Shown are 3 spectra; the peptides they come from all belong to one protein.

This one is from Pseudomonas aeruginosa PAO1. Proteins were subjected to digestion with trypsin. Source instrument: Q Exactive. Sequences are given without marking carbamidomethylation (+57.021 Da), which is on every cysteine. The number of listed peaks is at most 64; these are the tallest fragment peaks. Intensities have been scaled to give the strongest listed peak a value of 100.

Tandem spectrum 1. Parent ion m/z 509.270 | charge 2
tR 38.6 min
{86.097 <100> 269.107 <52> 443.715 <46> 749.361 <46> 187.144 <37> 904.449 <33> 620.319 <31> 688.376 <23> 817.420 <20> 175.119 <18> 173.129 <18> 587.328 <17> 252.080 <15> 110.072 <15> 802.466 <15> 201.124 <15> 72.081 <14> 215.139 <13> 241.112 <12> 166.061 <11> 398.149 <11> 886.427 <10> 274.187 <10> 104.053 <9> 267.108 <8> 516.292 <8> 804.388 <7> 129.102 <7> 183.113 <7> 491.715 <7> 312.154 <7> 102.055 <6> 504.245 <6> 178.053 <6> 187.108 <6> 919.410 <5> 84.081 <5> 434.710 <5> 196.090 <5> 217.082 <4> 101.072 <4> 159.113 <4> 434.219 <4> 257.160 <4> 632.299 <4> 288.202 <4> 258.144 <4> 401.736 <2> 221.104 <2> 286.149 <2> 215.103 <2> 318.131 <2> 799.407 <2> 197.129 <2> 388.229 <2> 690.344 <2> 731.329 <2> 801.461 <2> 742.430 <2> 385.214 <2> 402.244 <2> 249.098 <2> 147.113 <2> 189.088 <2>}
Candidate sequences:
1. ISETANNIR: 99%
Explained peaks:
m/z 86.097: L/I immonium
m/z 102.055: E immonium
m/z 173.129: a2
m/z 175.119: y1
m/z 183.113: b2-18
m/z 189.088: int. SE-28
m/z 201.124: b2
m/z 217.082: int. SE
m/z 288.202: y2
m/z 312.154: b3-18
m/z 318.131: int. SET
m/z 402.244: y3
m/z 516.292: y4
m/z 587.328: y5
m/z 688.376: y6
m/z 799.407: y7-18
m/z 817.420: y7
m/z 904.449: y8
Probable second peptide in the scan: MHESVMQR, charge 2, m/z 509.23; its peaks: b2 269.107, b3 398.149, y3 434.219, y5 620.319, y6 749.361, y7 886.427

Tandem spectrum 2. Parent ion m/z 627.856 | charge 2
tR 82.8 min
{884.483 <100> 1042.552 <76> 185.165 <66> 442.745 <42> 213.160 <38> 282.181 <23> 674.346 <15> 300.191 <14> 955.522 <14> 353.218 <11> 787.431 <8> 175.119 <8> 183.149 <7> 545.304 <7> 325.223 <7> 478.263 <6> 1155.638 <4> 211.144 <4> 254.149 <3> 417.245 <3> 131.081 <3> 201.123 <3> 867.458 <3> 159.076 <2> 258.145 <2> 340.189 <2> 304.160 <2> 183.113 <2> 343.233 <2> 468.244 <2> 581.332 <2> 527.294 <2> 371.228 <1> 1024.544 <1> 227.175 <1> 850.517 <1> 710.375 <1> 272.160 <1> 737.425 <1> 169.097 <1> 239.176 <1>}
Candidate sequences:
1. VLSAPIEQIER: 98%
Explained peaks:
m/z 131.081: int. SA-28
m/z 159.076: int. SA
m/z 169.097: int. AP
m/z 175.119: y1
m/z 183.113: int. LS-18
m/z 183.149: int. PI-28
m/z 185.165: a2
m/z 201.123: int. LS
m/z 211.144: int. PI
m/z 213.160: b2
m/z 254.149: int. LSA-18
m/z 272.160: int. LSA
m/z 282.181: b3-18
m/z 300.191: b3
m/z 304.160: y2
m/z 340.189: int. PIE
m/z 343.233: a4
m/z 353.218: b4-18
m/z 371.228: b4
m/z 417.245: y3
m/z 442.745: y7^2
m/z 468.244: int. PIEQ
m/z 478.263: y8^2
m/z 527.294: y4-18
m/z 545.304: y4
m/z 581.332: int. PIEQI
m/z 674.346: y5
m/z 710.375: int. PIEQIE
m/z 787.431: y6
m/z 867.458: y7-17
m/z 884.483: y7
m/z 955.522: y8
m/z 1024.544: y9-18
m/z 1042.552: y9
m/z 1155.638: y10

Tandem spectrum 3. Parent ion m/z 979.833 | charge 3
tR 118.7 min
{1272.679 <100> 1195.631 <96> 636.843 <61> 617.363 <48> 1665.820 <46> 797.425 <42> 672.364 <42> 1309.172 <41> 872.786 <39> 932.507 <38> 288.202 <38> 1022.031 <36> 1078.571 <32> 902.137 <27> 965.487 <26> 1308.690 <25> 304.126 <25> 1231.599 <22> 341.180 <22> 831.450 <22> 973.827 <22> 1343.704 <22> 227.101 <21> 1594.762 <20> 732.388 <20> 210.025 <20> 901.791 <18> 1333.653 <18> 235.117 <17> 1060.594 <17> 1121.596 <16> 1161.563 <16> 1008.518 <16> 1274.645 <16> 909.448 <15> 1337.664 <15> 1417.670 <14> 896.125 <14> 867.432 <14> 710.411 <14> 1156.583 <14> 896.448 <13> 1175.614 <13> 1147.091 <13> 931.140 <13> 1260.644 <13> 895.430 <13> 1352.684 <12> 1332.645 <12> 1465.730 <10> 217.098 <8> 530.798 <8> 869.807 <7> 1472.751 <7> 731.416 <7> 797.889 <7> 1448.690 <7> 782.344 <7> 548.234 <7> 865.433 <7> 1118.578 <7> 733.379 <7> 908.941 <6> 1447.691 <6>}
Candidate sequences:
1. FSSPEPHLLLSEQEAPDKTVDSLELR: 99%
Explained peaks:
m/z 217.098: b2-18
m/z 227.101: int. PE
m/z 235.117: int. PH
m/z 288.202: y2
m/z 304.126: b3-18
m/z 341.180: int. PDK
m/z 530.798: y9^2
m/z 548.234: b5
m/z 617.363: y5
m/z 636.843: y11^2
m/z 672.364: y12^2
m/z 732.388: y6
m/z 733.379: b13^2
m/z 782.344: b7
m/z 797.889: b14^2
m/z 831.450: y7
m/z 865.433: y15^2
m/z 867.432: a8
m/z 872.786: y23^3
m/z 895.430: b8
m/z 901.791: y24^3
m/z 908.941: y16^2
m/z 932.507: y8
m/z 965.487: y17^2
m/z 973.827: precursor-18^3
m/z 1008.518: b9
m/z 1022.031: y18^2
m/z 1060.594: y9
m/z 1078.571: y19^2
m/z 1121.596: b10
m/z 1147.091: y20^2
m/z 1175.614: y10
m/z 1195.631: y21^2
m/z 1272.679: y11
m/z 1308.690: y23^2
m/z 1337.664: b12
m/z 1343.704: y12
m/z 1448.690: b13-17
m/z 1465.730: b13
m/z 1472.751: y13
m/z 1594.762: b14
m/z 1665.820: b15

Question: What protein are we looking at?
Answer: Pyoverdine biosynthesis protein PvdE (pvdE, Q9I183).

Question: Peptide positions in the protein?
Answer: VLSAPIEQIER (99-109), ISETANNIR (222-230), FSSPEPHLLLSEQEAPDKTVDSLELR (314-339).

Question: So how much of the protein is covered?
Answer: Residues covered: 46; residues in the protein: 549; coverage: 8%.